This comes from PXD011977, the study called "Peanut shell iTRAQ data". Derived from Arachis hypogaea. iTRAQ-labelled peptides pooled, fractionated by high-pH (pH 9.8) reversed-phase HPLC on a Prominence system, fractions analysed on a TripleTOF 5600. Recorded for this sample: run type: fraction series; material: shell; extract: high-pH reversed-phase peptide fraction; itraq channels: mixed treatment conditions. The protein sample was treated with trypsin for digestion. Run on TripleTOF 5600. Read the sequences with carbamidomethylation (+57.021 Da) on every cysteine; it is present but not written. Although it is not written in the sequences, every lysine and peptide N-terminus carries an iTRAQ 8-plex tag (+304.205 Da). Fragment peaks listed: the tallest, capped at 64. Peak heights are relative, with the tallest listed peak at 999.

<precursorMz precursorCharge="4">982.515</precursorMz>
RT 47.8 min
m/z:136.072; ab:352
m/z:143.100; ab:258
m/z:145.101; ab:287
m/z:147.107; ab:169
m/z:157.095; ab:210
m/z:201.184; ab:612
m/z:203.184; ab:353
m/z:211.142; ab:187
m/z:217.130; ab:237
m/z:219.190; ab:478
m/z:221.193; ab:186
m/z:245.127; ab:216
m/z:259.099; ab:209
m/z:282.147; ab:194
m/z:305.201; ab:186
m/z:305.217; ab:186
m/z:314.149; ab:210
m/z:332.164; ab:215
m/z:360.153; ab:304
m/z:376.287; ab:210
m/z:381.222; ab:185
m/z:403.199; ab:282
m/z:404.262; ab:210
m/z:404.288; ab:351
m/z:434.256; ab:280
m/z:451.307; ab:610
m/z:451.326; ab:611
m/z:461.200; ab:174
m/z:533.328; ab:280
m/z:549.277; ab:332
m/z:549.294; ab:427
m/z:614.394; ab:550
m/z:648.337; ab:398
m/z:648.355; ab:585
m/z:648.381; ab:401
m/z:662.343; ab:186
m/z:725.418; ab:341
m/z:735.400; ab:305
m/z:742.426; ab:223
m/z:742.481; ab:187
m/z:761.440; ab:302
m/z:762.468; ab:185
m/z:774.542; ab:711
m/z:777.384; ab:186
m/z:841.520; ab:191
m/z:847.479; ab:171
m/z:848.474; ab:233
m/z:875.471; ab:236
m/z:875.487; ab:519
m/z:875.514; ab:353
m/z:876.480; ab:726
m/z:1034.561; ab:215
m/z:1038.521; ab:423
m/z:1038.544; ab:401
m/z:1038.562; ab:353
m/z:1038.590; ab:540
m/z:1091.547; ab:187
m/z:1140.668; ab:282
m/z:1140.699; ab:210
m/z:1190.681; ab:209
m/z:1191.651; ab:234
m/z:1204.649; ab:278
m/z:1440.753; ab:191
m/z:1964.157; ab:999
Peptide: VEDLNYPSFAVPFDTSSGIGGGSNAPTTVQYK
Probability correct: 0.90
Elemental formula: C162[13C]14H268N42[15N]2O57
Calculated mass: 3925.9835 Da
Matched intensity: 29%
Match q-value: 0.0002
Observed mass: 3926.031 Da
Residues the ladder does not order: P7-A10, V11-G21, G22-A25, P26-T28
Identified fragments: 451.326: y_1 | 614.394: y_2 | 742.426: y_3 | 841.520: y_4 | 1140.668: y_7 | 735.400: y_11^2+ | 404.288: b_1 | 533.328: b_2 | 648.355: b_3 | 761.440: b_4 | 875.471: b_5 | 1038.544: b_6 | 1440.753: b_10 | 725.418: y_3-NH3 | 376.287: a_1 | 314.149: PSF-H2O internal | 332.164: PSF internal | 403.199: PSFA internal | 305.217: cleaved tag